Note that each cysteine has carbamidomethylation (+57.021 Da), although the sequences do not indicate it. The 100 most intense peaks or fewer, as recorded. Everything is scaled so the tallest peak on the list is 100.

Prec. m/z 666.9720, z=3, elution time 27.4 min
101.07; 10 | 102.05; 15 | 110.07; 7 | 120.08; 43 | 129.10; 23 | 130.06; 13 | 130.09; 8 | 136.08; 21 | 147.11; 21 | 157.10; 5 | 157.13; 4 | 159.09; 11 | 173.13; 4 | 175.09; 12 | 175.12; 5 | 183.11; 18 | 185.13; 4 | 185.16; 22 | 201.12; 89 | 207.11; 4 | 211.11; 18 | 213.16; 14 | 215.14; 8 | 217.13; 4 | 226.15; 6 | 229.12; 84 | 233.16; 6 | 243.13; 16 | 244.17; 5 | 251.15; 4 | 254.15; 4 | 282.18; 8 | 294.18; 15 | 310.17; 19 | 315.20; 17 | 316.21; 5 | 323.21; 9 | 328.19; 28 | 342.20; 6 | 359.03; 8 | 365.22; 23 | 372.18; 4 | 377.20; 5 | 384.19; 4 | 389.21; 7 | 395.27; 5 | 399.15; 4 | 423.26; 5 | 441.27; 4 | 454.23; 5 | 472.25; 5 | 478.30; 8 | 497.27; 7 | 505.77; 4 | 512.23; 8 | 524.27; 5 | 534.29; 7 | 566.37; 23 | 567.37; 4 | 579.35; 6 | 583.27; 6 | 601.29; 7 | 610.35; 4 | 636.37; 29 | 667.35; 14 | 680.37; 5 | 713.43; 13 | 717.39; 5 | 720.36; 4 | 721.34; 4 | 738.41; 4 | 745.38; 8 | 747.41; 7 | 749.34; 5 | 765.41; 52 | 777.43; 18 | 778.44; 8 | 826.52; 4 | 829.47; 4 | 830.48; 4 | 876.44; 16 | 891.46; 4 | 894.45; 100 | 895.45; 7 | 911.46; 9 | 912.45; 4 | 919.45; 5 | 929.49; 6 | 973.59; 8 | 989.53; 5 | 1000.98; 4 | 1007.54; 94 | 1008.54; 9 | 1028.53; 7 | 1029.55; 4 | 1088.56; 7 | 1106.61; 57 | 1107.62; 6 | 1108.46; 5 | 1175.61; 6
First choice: DGDRFWW[Oxidation]ENPGVFTEK
Posterior probability: 0.20
Other candidates: DGDRFW[Oxidation]WENPGVFTEK [0.20]
The doubt is over which residue is modified.
Neutral mass: 1997.894 Da
Ions assigned (best match):
ion	m/z
imm(F)	120.08
y1-H2O	129.10
y1	147.11
y7	777.43
imm(E)	102.05
imm(W)	159.09
y1-NH3	130.09
y7 2+	389.21
y4	524.27
b8	1108.46
y6	680.37
y3	377.20
y8	891.46

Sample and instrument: Protease for the digest: trypsin. For these measurements the instrument was Orbitrap Exploris 480.